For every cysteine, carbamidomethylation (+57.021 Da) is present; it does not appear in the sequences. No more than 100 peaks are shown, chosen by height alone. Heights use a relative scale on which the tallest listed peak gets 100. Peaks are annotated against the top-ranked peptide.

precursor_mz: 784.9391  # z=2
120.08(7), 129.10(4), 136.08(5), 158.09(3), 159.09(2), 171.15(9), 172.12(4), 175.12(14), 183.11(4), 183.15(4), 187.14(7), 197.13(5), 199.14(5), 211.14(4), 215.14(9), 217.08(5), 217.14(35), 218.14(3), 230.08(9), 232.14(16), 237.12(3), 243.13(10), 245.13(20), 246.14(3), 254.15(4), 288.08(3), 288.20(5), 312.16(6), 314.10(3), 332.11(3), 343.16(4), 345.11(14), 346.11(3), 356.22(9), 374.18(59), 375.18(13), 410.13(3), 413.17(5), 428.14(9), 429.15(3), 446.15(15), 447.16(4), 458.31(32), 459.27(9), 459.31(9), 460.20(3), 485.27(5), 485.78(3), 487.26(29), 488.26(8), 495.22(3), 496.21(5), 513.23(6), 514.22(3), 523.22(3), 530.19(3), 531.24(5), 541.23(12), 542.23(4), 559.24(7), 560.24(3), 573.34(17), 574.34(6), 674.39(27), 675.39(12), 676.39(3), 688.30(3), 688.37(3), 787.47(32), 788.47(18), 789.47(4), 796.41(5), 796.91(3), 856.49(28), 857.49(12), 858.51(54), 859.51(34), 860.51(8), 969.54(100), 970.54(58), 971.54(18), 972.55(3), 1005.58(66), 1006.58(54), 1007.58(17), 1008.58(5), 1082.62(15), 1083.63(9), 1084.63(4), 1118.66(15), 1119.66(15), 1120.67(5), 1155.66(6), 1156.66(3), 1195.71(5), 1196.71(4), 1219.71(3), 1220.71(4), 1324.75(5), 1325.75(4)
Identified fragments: y9 (969.54), b3 (374.18), y9 isotope (970.54), a2 (217.14), b4 (487.26), b2 (245.13), y9 2nd isotope (971.54), y5 (573.34), y2 (232.14), y10 (1082.62), y1 (175.12), b3 isotope (375.18), y10 isotope (1083.63), internal IEI (356.22), a4 (459.27), b4 isotope (488.26), y5 isotope (574.34), y12 (1324.75), y11 (1195.71), y9 2+ (485.27), y12 isotope (1325.75), y11 isotope (1196.71), y10 2nd isotope (1084.63), a2 isotope (218.14), y6 (688.37), y9 3rd isotope (972.55), b2 isotope (246.14), y9 2+ isotope (485.78), y1-NH3 (158.09)
Hits:
1. MIEIIPAIDLIDGR: 99%
Calculated mass: 1567.8644 Da
Cleavages seen: 8 of 13
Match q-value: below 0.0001

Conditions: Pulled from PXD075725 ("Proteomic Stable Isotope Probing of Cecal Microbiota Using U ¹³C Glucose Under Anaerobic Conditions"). Recorded for this sample: organism: mouse cecal microbiota; treatment: 100% U-13C glucose labelling; medium: deoxygenated M9 medium with 0.3 g/L sodium thioglycolate; setting: anaerobic incubation. enzyme=trypsin. Data were collected with HCD fragmentation on Orbitrap Fusion Lumos.